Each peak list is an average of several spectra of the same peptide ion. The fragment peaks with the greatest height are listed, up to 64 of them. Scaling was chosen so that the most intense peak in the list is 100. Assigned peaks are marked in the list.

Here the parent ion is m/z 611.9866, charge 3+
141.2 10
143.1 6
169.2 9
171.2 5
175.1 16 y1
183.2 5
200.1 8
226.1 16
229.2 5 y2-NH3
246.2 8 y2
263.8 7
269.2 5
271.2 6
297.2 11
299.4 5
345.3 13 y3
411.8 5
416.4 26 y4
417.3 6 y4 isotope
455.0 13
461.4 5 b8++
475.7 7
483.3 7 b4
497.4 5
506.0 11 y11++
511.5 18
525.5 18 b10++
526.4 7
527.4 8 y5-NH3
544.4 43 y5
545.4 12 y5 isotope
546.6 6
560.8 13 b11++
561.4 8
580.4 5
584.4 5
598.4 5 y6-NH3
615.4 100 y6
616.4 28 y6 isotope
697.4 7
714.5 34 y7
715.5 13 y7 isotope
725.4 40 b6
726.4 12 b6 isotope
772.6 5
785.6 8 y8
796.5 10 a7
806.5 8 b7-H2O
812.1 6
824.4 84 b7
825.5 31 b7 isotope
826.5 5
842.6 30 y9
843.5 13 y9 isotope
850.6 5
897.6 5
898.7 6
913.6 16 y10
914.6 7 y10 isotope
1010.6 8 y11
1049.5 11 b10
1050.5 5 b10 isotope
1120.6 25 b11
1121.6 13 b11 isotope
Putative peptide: SEEHELVPAGAVAQAVAR (99%)
Elemental formula: C78H128N24O27 | Matched intensity: 77% | Backbone bonds with an ion: 13 of 17

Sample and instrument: The biological material was derived from Zea mays. Ion dissociation was performed by HCD. Fragments were measured at unit resolution, so match them within 0.5 m/z.